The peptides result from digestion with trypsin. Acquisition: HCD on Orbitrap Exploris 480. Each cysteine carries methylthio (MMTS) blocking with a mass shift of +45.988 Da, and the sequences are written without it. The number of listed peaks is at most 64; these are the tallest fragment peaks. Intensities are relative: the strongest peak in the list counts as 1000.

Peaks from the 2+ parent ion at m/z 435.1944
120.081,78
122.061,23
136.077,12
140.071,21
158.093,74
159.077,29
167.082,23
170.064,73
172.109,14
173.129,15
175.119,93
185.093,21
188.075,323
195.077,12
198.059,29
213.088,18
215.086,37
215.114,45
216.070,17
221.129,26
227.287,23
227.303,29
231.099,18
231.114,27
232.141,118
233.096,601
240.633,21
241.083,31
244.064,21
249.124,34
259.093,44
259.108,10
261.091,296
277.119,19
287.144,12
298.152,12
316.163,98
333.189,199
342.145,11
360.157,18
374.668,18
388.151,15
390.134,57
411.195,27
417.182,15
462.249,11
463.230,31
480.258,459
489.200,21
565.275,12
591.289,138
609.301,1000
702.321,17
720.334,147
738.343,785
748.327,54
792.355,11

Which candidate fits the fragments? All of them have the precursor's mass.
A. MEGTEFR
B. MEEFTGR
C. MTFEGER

MEEFTGR, listed as B. Matched b and y ions by option: 4 for A, 9 for B and 3 for C.

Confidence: 0.99
Interpreted peaks:
- y1, 175.119
- y2, 232.141
- y3, 333.189
- y4, 480.258
- y4 2+, 240.633
- y5, 609.301
- y6, 738.343
- b2, 261.091
- b3, 390.134
- y1-NH3, 158.093
- y2-NH3, 215.114
- y3-NH3, 316.163
- y4-H2O, 462.249
- y4-NH3, 463.230
- y5-H2O, 591.289
- y6-H2O, 720.334
- a2, 233.096
- internal TG, 159.077
- internal FT-CO, 221.129
- internal EE-CO, 231.099
- internal FT-H2O, 231.114
- internal EE-H2O, 241.083
- internal FT, 249.124
- internal EE, 259.093
- internal EF-H2O, 259.108
- internal EF, 277.119
- imm F, 120.081